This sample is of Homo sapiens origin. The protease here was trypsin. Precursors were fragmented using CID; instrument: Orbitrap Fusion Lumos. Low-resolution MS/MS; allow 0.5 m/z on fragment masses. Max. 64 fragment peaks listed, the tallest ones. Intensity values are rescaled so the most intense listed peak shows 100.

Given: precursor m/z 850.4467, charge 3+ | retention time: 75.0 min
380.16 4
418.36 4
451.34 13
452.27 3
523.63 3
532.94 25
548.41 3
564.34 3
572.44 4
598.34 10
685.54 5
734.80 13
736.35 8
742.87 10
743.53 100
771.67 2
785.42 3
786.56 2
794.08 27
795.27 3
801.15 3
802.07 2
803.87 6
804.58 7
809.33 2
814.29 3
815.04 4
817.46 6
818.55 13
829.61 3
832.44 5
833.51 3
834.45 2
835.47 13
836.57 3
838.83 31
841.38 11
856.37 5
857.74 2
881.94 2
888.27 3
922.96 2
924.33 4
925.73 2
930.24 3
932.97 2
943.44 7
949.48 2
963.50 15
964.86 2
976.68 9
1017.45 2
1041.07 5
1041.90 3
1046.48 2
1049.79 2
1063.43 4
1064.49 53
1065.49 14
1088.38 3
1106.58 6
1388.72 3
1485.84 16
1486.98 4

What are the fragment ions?
* 451.34 = y(1)
* 598.34 = y(2)
* 685.54 = y(3)
* 856.37 = y(5)
* 943.44 = y(6)
* 1106.58 = y(7)
* 1388.72 = y(10)
* 1485.84 = y(11)
* 743.53 = y(11)^2
* 794.08 = y(12)^2
* 736.35 = b(4)
* 835.47 = b(5)
* 963.50 = b(6)
* 1064.49 = b(7)
* 532.94 = b(7)^2
* 803.87 = b(12)^2
* 932.97 = b(15)^2
* 976.68 = b(16)^2
* 817.46 = b(5)-H2O
* 838.83 = b(13)-H2O^2
* 734.80 = y(11)-NH3^2 or y(11)-H2O^2
* 452.27 = y(1) isotope
* 836.57 = b(5) isotope
* 1065.49 = b(7) isotope
* 1486.98 = y(11) isotope

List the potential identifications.
[TMTpro]-ASC[Carbamidomethyl]LVQTPPGQYSGNSFK[TMTpro], 99%

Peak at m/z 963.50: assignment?
m/z: 963.50 | Ion: b(6) | Description: the first 6 residues (ASCLVQ), charge 1+